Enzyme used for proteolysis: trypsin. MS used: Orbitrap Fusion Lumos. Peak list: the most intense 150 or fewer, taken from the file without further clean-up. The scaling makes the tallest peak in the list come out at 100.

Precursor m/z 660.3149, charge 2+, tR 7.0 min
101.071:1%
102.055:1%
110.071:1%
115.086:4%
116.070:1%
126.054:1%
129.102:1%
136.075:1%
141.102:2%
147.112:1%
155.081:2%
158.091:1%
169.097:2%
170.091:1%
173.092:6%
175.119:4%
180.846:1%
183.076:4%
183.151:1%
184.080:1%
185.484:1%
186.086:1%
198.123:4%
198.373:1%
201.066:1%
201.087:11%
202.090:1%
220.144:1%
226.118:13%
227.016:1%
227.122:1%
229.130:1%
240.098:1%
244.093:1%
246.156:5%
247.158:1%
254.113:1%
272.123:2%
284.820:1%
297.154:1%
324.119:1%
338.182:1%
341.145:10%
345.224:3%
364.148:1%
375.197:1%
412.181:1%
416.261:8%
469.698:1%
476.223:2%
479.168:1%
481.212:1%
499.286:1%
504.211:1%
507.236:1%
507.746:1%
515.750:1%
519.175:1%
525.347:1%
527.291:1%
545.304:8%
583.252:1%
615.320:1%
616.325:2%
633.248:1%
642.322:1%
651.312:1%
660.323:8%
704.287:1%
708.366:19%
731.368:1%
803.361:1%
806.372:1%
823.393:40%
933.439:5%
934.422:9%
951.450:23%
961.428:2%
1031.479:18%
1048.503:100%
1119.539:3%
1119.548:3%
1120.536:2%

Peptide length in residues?
Length: 12 residues.

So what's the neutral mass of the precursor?
The m/z less the proton mass (1.00728), all multiplied by 2, is 1318.615 Da.

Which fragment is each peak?
y_1 +R 175.12; y_2 +A 246.16; y_3 +V 345.22; y_4 +A 416.26; y_5 +E 545.30; y_6 +Y 708.37; y_7 +D 823.39; y_8 +Q 951.45; y_9 +P 1048.50; y_10 +A 1119.54; b_2 +EA 201.09; b_3 +A 272.12; y_1-17 158.09; y_2-17 229.13; y_5-18 527.29; y_7-17 806.37; y_8-18 933.44; y_8-17 934.42; y_9-17 1031.48; y_9-18(2+) 515.75; b_2-18 183.08; b_3-18 254.11; a_1 102.06; a_2 173.09; precursor-18(2+) 651.31; internal AP-28 141.10; internal AP 169.10; internal PQ-28 198.12; internal PQ 226.12; internal QD 244.09; internal APQ 297.15; internal PQD 341.15; internal YEA 364.15; internal APQD 412.18; internal PQDY 504.21; internal PQDYE 633.25; internal PQDYEA 704.29; Q immonium 101.07; Y immonium 136.08; b_2-18 iso1 184.08; b_2 iso1 202.09; internal PQ iso1 227.12; y_2 iso1 247.16; y_10 iso1 1120.54

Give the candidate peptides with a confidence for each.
{"EAAPQDYEAVAR": "99%"}